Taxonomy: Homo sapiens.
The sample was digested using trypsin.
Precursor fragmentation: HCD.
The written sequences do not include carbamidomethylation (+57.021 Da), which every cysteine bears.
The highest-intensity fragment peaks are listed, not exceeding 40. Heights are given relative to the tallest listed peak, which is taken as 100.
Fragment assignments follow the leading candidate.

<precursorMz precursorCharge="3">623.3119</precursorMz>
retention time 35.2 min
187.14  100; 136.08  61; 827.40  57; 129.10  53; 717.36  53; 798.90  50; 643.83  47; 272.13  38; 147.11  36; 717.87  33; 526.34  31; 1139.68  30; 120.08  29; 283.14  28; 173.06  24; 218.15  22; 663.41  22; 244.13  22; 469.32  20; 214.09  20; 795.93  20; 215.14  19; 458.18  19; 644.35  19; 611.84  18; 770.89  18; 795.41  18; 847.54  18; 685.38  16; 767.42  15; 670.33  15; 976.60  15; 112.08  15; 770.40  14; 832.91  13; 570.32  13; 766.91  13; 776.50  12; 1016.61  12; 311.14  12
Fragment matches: imm(Y) (136.08), y1-H2O (129.10), y12++ (717.36), y13++ (798.90), y11++ (643.83), b3 (272.13), y1 (147.11), y5 (526.34), imm(F) (120.08), b2 (173.06), a3 (244.13), YFM[+15.9949] internal (458.18)
Candidate peptides:
- DGVYFM[+15.9949]YEALHGPPKK, probability 90%
Modifications: oxidation on M6
Precursor error: +8.8 ppm
Share of listed intensity explained: 43%
Protein: Adenylosuccinate synthetase isozyme 1 (ADSS1, Q8N142)
Protein positions: 234-249
Neutral mass: 1866.914 Da
Residues the ladder does not order: D1-G2, M6-H11, G12-K15